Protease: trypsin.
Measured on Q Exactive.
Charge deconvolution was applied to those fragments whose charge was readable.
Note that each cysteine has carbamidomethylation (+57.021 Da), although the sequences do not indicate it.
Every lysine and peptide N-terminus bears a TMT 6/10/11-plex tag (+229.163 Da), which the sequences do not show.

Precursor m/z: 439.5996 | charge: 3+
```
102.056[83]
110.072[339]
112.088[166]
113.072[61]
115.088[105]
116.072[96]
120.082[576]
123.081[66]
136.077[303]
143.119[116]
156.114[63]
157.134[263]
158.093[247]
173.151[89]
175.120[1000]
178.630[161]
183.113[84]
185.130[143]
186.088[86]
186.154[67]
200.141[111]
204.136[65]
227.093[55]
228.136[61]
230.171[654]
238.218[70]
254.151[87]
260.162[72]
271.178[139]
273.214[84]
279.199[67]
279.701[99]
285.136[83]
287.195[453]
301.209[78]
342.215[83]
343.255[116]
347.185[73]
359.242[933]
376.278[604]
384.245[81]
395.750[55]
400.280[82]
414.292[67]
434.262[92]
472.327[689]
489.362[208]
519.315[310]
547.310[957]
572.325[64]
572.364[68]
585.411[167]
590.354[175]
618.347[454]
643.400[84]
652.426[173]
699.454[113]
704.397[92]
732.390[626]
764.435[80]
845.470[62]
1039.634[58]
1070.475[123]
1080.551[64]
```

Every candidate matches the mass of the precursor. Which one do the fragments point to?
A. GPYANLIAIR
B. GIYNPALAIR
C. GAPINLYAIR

A fits best. A count of matched b and y ions gives 11 for A, 6 for B and 3 for C.

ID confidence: 99%
Explained peaks:
mz,ion
175.120,y1
359.242,y3
472.327,y4
585.411,y5
699.454,y6
287.195,b1
384.245,b2
547.310,b3
618.347,b4
732.390,b5
845.470,b6
158.093,y1-NH3
271.178,y2-NH3
342.215,y3-NH3
519.315,a3
590.354,a4
704.397,a5
157.134,internal-IA-CO
185.130,internal-IA
186.088,internal-AN
200.141,internal-NL-CO
228.136,internal-NL
112.088,imm(R-NH3)
136.077,imm(Y)
230.171,tag ion